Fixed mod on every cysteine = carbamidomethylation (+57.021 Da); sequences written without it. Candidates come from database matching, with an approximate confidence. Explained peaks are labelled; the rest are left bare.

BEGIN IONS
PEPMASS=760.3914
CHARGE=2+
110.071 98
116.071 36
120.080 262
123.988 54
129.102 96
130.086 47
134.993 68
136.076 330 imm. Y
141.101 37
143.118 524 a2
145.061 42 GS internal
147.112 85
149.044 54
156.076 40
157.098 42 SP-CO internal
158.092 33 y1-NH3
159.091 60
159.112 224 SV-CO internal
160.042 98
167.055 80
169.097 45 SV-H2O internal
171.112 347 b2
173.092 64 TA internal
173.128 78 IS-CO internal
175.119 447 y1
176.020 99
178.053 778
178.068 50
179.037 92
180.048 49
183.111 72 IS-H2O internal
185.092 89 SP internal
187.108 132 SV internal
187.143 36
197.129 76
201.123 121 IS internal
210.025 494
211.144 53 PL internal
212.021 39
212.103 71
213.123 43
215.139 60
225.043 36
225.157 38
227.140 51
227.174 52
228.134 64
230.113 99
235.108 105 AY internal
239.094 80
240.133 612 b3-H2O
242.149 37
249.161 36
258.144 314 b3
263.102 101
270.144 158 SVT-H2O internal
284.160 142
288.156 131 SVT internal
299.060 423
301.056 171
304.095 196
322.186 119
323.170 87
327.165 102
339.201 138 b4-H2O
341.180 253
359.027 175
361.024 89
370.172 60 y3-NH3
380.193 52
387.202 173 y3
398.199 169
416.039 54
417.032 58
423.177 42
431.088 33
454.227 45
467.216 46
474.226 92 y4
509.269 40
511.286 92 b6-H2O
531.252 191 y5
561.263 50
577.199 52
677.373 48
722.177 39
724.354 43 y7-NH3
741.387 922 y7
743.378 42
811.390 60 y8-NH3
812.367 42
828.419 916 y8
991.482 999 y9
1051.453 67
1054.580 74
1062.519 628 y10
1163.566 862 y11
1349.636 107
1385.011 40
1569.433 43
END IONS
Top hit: GISVTAYSPLGSPDR
Confidence in the match: 99%
Other contenders: n/a
Mods: none | Error: +0.3 ppm | Matched intensity: 58% | Bonds covered: 11 of 14 | Source protein: Aldose reductase-related protein 2 (Akr1b8, P45377) | Location: 204-218 | Species: Mus musculus | Neutral mass: 1518.768 Da

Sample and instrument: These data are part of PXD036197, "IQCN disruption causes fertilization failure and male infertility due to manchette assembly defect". Sample species: Mus musculus. The sample: strain: C57BL/6J; material: testis; time: 8 weeks of age; extract: calmodulin immunoprecipitation eluate. The enzyme used for digestion was trypsin. Analysis was carried out on Q Exactive HF. The peak lists were processed by MaxQuant, which moves fragments of known charge to their 1+ m/z.